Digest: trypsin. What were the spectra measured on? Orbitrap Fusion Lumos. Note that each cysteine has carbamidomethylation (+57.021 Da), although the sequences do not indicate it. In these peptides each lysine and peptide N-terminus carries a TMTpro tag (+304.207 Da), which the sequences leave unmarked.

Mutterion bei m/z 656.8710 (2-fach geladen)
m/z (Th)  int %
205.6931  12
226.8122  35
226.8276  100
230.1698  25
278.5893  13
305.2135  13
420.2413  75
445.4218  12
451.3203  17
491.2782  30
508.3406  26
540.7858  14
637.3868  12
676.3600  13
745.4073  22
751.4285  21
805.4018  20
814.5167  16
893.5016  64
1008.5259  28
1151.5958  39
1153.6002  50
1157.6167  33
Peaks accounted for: 451.3203 [y1], 508.3406 [y2], 637.3868 [y3], 751.4285 [y4], 893.5016 [y6], 420.2413 [b1], 491.2782 [b2], 676.3600 [b4], 805.4018 [b5], 305.2135 [whole tag]
Possible peptides: {"N[+0.9840]AANEGK": "very strong"}
Modified residues: deamidation on N1 | Calculated mass: 1311.7280 Da | Precursor mass error: -0.4 ppm | Share of listed intensity explained: 42% | Backbone bonds with an ion: 6 of 6 | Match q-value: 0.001 | From protein: PLD phosphodiesterase domain-containing protein (Bd3603, Q6MHE6) | Position in protein: 98-104 | Species: Bdellovibrio bacteriovorus | Observed mass: 1311.727 Da